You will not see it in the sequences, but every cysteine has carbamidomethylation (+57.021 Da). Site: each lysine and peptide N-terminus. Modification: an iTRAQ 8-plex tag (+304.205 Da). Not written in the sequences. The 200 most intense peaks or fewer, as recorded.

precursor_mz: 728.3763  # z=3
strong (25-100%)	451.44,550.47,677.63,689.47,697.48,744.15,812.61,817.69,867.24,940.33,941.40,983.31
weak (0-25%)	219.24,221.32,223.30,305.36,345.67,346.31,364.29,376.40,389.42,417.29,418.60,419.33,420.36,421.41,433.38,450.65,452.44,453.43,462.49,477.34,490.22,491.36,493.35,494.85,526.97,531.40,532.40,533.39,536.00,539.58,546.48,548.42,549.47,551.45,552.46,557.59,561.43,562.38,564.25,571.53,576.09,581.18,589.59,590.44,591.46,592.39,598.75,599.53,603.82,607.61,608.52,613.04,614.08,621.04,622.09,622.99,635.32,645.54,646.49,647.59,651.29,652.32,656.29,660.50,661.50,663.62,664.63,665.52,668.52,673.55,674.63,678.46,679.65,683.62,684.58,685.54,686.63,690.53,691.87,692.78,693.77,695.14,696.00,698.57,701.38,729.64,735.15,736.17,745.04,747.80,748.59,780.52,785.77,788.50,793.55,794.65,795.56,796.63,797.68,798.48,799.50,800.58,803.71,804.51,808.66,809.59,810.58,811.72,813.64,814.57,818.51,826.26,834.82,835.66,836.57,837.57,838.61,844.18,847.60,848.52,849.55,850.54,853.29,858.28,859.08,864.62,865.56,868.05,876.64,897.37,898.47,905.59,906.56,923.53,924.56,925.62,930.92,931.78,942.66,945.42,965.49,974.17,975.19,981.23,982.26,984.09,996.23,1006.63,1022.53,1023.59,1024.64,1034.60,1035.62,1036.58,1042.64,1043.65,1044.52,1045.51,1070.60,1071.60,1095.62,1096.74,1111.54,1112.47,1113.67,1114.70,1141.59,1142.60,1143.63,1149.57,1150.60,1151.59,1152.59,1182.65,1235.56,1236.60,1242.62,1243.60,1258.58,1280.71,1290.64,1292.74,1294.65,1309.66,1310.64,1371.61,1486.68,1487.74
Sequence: ADVVM[Oxidation]SM[Oxidation]ATEDFVK (high)
PTMs: oxidation on M5 and oxidation on M7 | Formula: C80[13C]14H155N21[15N]2O31S2 | Theoretical neutral mass: 2182.1111 Da | Mass error: -1.9 ppm | Explained intensity: 52% | Bond coverage: 12 of 13 | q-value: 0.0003 | Stretches of unproven order: T9-E10
Assignments:
| m/z | ion |
|---|---|
| 451.44 | y1 |
| 550.47 | y2 |
| 744.15 | b11(2+) |
| 817.69 | b12(2+) |
| 867.24 | b13(2+) |
| 689.47 | b4 |
| 812.61 | y4 |
| 697.48 | y3 |
| 677.63 | b10-H2O(2+) |
| 836.57 | b5 |
| 622.09 | b9(2+) or y8-H2O(2+) |
| 613.04 | b9-H2O(2+) |
| 923.53 | b6 |
| 735.15 | b11-H2O(2+) |
| 590.44 | b3 |
| 526.97 | b7-H2O(2+) |
| 452.44 | y1 13C |
| 1141.59 | b8 |
| 571.53 | b8(2+) |
| 551.45 | y2 13C |
| 686.63 | b10(2+) |
| 1070.60 | b7 |
| 536.00 | b7(2+) |
| 813.64 | y4 13C |
| 837.57 | b5 13C |
| 376.40 | b1 |
| 1042.64 | y6 |
| 698.57 | y3 13C |
| 491.36 | b2 |
| 690.53 | b4 13C |
| 1071.60 | b7 13C |
| 1142.60 | b8 13C |
| 591.46 | b3 13C |
| 905.59 | b6-H2O |
| 1113.67 | y7 |
| 433.38 | y1-H2O |
| 1043.65 | y6 13C |
| 1486.68 | b11 |
| 906.56 | b6-H2O 13C |
| 1114.70 | y7 13C |
| 1487.74 | b11 13C |

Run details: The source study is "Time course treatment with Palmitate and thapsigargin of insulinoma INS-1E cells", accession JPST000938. The sample was taken from Rattus rattus. The sample: material: INS-1E insulinoma cells; strain: INS-1E. The protein sample was treated with trypsin for digestion. Instrument and fragmentation method: LTQ Orbitrap Velos, CID. Fragments were measured at unit resolution, so match them within 0.5 m/z.